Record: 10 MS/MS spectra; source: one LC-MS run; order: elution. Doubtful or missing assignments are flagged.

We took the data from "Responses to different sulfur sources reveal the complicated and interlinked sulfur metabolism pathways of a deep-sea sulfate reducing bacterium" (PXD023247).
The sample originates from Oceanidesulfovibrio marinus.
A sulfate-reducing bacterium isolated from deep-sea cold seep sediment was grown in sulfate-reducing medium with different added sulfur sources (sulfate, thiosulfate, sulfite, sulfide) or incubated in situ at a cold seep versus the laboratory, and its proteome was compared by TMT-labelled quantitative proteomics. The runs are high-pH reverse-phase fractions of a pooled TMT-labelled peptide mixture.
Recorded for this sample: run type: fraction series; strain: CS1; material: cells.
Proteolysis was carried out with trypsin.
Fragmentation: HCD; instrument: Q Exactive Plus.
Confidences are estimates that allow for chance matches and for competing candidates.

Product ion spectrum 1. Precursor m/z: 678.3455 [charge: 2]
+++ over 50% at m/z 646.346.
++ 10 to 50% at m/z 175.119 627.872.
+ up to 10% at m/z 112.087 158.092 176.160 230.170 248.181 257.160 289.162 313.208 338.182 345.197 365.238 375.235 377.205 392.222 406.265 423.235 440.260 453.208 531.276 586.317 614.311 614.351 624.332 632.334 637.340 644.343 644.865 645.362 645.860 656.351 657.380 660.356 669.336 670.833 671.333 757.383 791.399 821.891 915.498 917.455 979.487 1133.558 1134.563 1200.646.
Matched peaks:
y1+ 175.119
y3+ 375.235
y5+ 632.334
y8+ 979.487
b1+ 377.205
y1-NH3+ 158.092
y2-NH3+ 257.160
b4-CH4SO+ 660.356
b6-CH4SO+ 917.455
precursor-CH4SO++ 646.346
precursor-H2O++ 669.336
immonium R-NH3 112.087
intact tag 230.170
Possible identities:
  (tmt)-M(ox)FAEQETVR | very likely

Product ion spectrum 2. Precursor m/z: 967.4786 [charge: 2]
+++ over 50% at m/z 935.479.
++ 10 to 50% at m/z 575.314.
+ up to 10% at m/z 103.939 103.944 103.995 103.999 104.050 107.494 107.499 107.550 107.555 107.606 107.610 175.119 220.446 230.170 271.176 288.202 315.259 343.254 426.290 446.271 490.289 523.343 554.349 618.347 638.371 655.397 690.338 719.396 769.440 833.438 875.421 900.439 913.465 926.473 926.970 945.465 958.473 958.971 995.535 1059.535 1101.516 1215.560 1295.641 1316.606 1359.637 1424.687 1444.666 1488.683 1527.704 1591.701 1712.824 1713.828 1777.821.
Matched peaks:
y1+ 175.119
y2+ 288.202
y4+ 446.271
y5+ 575.314
y6+ 690.338
y8+ 875.421
y10+ 1101.516
y11+ 1215.560
y12+ 1316.606
y14+ 1444.666
y15+ 1591.701
b1+ 343.254
b2+ 490.289
b4+ 618.347
b5+ 719.396
b6+ 833.438
b8+ 1059.535
b11+ 1359.637
b12+ 1488.683
y2-NH3+ 271.176
b2-CH4SO+ 426.290
b4-CH4SO+ 554.349
b5-CH4SO+ 655.397
b6-CH4SO+ 769.440
b7-NH3+ 913.465
b8-CH4SO+ 995.535
b11-CH4SO+ 1295.641
b12-CH4SO+ 1424.687
b13-H2O+ 1527.704
a1+ 315.259
precursor-CH4SO++ 935.479
precursor-H2O++ 958.473
precursor-NH3++ 958.971
immonium M 104.050
intact tag 230.170
Possible identities:
  (tmt)-LM(ox)GATNPENADEGTIR | near certain

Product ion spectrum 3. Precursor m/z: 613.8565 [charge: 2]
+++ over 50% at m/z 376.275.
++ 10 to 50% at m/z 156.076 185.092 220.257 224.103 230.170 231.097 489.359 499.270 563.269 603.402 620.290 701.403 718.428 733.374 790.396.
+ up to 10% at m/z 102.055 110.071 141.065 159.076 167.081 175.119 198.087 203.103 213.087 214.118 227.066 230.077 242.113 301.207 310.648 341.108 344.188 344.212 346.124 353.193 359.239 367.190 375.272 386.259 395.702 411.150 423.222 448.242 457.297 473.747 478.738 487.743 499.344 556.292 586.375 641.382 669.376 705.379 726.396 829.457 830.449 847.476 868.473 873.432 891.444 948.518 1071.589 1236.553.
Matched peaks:
y1+ 175.119
y3+ 359.239
b1+ 344.212
b2+ 457.297
b7+ 868.473
intact tag 230.170
Possible identities:
  (tmt)-NIAGPADLAR | very likely

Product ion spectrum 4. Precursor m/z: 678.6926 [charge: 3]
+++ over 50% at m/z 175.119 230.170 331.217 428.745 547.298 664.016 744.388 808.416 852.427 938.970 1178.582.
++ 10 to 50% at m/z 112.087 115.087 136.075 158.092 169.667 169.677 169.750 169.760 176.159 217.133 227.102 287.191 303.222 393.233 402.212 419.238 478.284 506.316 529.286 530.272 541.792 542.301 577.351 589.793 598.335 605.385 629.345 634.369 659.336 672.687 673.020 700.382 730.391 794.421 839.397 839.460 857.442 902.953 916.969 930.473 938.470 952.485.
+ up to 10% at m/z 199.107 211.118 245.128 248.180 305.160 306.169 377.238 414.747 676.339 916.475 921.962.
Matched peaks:
y1+ 175.119
y3+ 419.238
y4+ 547.298
y5+ 676.339
y6+ 839.397
y7+ 952.485
y9+ 1178.582
y9++ 589.793
y14++ 852.427
b1+ 331.217
b4+ 629.345
b5+ 700.382
b6++ 428.745
b8++ 541.792
b9++ 598.335
b11++ 744.388
b12++ 808.416
b14++ 930.473
y1-NH3+ 158.092
y2-NH3+ 305.160
y3-NH3+ 402.212
y4-H2O+ 529.286
y4-NH3+ 530.272
y10-NH3++ 659.336
b6-NH3+ 839.460
b14-NH3++ 921.962
a1+ 303.222
precursor-H2O+++ 672.687
precursor-NH3+++ 673.020
internal PE-CO 199.107
internal PF-CO 217.133
internal PE 227.102
internal PF 245.128
immonium R-NH3 112.087
immonium Y 136.075
intact tag 230.170
Possible identities:
  (tmt)-TPNSARPELYEQPFR | near certain

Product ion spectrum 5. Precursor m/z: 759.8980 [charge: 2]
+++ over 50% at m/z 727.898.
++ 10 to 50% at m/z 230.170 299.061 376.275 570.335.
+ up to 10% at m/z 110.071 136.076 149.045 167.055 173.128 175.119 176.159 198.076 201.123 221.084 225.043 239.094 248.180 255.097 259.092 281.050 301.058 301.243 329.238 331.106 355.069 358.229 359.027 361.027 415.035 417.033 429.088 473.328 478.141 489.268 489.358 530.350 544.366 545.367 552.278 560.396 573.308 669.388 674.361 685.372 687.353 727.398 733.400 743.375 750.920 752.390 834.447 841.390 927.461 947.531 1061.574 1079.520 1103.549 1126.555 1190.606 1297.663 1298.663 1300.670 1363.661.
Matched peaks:
y1+ 376.275
y2+ 489.358
y3+ 560.396
b1+ 329.238
b2+ 489.268
y7-CH4SO+ 1126.555
b7-CH4SO+ 1079.520
a1+ 301.243
precursor-CH4SO++ 727.898
immonium Y 136.076
intact tag 230.170
Possible identities:
  (tmt)-VC(cam)C(cam)M(ox)YAIK(tmt) | likely
  (tmt)-VC(cam)C(cam)M(ox)YALK(tmt) | long shot
Leucine and isoleucine cannot be told apart here.

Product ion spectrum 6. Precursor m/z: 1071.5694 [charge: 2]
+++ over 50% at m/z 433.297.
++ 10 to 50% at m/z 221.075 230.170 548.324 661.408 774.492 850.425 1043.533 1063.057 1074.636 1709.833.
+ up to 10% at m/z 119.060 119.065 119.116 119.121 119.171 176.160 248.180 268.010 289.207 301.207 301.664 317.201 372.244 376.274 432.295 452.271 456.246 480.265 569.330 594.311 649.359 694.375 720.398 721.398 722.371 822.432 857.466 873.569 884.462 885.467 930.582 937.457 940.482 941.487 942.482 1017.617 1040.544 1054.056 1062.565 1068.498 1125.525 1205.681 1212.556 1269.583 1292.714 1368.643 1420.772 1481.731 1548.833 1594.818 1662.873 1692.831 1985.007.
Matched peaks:
y1+ 376.274
y2+ 433.297
y3+ 548.324
y4+ 661.408
y5+ 774.492
y6+ 873.569
y7+ 930.582
y8+ 1017.617
y9+ 1074.636
y10+ 1205.681
y11+ 1292.714
y12+ 1420.772
y13+ 1548.833
y14+ 1662.873
b1+ 317.201
b2+ 480.265
b3+ 594.311
b4+ 722.371
b5+ 850.425
b6+ 937.457
b7+ 1068.498
b8+ 1125.525
b9+ 1212.556
b10+ 1269.583
b11+ 1368.643
b12+ 1481.731
b13+ 1594.818
b14+ 1709.833
b14-NH3+ 1692.831
a1+ 289.207
a2+ 452.271
a4+ 694.375
a5+ 822.432
precursor-H2O++ 1062.565
precursor-NH3++ 1063.057
intact tag 230.170
Possible identities:
  (tmt)-SYNQQSMGSGVIIDGK(tmt) | near certain

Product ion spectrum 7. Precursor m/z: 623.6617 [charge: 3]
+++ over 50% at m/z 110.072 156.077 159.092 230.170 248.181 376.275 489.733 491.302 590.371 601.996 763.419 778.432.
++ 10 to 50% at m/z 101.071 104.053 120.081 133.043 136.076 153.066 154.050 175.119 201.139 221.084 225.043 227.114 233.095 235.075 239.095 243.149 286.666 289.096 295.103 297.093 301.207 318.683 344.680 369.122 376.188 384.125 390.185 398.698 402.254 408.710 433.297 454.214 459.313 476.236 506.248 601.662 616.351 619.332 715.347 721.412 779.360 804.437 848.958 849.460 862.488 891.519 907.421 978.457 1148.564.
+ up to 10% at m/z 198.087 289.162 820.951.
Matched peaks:
y1+ 376.275
y2+ 491.302
y3+ 590.371
y4+ 721.412
y5+ 778.432
y6+ 891.519
b2+ 506.248
b3+ 619.332
b4+ 779.360
b5+ 907.421
b6+ 978.457
b8+ 1148.564
immonium Q 101.071
immonium M 104.053
immonium C(cam) 133.043
intact tag 230.170
Possible identities:
  (tmt)-EM(ox)LC(cam)QALGMVDK(tmt) | near certain

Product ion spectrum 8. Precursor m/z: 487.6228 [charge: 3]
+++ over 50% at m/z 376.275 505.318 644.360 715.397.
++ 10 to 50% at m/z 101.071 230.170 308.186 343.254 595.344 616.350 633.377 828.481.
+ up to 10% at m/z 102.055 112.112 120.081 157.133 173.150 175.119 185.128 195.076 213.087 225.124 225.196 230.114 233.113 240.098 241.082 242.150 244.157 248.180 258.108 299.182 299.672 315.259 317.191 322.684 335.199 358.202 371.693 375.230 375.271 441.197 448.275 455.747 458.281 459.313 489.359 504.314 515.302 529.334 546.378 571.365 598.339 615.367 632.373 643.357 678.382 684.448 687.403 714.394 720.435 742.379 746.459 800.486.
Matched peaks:
y1+ 376.275
y2+ 505.318
y3+ 633.377
y3++ 317.191
y4+ 746.459
b1+ 343.254
b2+ 529.334
b3+ 644.360
b4+ 715.397
b5+ 828.481
y2-H2O++ 244.157
y3-H2O+ 615.367
y3-NH3+ 616.350
y3-H2O++ 308.186
a1+ 315.259
a4+ 687.403
a5+ 800.486
internal AL-CO 157.133
internal AL 185.128
internal QE-CO 230.114
internal QE-H2O 240.098
internal LQ 242.150
internal QE 258.108
immonium Q 101.071
immonium E 102.055
intact tag 230.170
Possible identities:
  (tmt)-LWDALQEK(tmt) | near certain

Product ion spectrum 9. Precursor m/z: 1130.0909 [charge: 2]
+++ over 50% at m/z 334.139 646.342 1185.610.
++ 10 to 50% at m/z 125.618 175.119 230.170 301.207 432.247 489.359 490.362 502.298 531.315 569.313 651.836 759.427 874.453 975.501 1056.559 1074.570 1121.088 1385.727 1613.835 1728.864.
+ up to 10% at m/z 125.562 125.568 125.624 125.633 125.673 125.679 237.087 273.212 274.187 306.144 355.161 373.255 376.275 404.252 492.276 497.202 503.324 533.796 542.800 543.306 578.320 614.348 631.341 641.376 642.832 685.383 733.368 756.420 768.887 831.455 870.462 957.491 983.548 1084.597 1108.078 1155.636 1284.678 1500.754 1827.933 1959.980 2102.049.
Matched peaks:
y1+ 175.119
y2+ 274.187
y3+ 373.255
y4+ 502.298
y5+ 631.341
y7+ 831.455
y10+ 1185.610
y11+ 1284.678
y12+ 1385.727
y13+ 1500.754
y14+ 1613.835
y15+ 1728.864
y16+ 1827.933
b1+ 301.207
b2+ 432.247
b3+ 531.315
b4+ 646.342
b5+ 759.427
b6+ 874.453
b7+ 975.501
b8+ 1074.570
b7-H2O+ 957.491
b8-H2O+ 1056.559
a1+ 273.212
a2+ 404.252
a3+ 503.324
precursor-H2O++ 1121.088
internal PQE 355.161
intact tag 230.170
Possible identities:
  (tmt)-AMVDLDTVPQETVEEVVR | near certain

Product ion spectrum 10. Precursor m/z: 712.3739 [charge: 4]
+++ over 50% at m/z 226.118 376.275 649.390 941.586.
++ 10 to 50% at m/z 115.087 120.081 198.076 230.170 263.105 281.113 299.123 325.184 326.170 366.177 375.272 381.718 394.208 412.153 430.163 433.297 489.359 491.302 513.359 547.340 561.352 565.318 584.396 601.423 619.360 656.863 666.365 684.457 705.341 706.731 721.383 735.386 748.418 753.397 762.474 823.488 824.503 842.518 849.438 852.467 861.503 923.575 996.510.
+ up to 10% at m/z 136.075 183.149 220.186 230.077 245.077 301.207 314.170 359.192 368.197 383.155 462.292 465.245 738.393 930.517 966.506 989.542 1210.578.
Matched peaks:
y1+ 376.275
y2+ 489.359
y3+ 649.390
y4+ 762.474
b1+ 301.207
b3+ 565.318
b4+ 666.365
b5+ 753.397
b6+ 852.467
b7+ 966.506
b9+ 1210.578
b5-H2O+ 735.386
internal AIE 314.170
immonium F 120.081
immonium Y 136.075
intact tag 230.170
Possible identities:
  (tmt)-ATYTSVNDEQAIEAFNTLC(cam)LK(tmt) | near certain